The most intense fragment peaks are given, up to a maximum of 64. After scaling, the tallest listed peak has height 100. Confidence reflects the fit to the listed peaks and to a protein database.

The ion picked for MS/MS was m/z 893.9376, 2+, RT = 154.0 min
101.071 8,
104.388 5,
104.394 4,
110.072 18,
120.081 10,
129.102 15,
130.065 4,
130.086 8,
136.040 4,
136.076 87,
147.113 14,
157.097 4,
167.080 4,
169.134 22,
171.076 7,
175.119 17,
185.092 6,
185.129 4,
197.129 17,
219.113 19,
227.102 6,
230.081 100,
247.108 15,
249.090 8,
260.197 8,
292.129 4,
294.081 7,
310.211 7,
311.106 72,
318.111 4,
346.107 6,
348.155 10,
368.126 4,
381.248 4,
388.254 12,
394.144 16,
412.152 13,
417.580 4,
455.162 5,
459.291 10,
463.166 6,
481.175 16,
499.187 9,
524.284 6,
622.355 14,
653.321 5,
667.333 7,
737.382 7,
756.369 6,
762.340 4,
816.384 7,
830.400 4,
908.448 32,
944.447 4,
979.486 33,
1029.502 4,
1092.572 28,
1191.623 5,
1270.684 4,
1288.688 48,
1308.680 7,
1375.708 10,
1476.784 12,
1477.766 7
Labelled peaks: 147.113: y1; 260.197: y2; 388.254: y4; 459.291: y5; 622.355: y6; 737.382: y7; 908.448: y9; 979.486: y10; 1092.572: y11; 1191.623: y12; 1288.688: y13; 1375.708: y14; 1476.784: y15; 311.106: b2; 412.152: b3; 499.187: b4; 129.102: y1-H2O; 130.086: y1-NH3; 1270.684: y13-H2O; 247.108: b2-CH4SO; 348.155: b3-CH4SO; 394.144: b3-H2O; 481.175: b4-H2O; 157.097: int. SP-CO; 167.080: int. SP-H2O; 169.134: int. PV-CO; 185.092: int. SP; 185.129: int. LA; 197.129: int. PV; 249.090: int. M[+15.9949]T; 292.129: int. YAG; 310.211: int. PVL; 381.248: int. PVLA; 136.076: imm. Y
Best hit: YM[+15.9949]TSPVLAGNDYAGALK - 99%
PTMs: oxidation on M2 | Monoisotopic mass: 1785.8607 Da | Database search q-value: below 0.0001 | From protein: Thiol:disulfide interchange protein DsbA (dsbA, Q7WDP8) | Precursor neutral mass: 1785.861 Da | Order not fixed by the main ion series: Y1-M2, G9-N10, G14-A15

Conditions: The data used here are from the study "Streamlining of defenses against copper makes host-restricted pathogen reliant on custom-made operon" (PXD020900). organism=Bordetella bronchiseptica. Conditions of this sample: material: cells; medium: Stainer-Scholte medium. Protease used: trypsin. The experiment used Q Exactive as its mass spectrometer.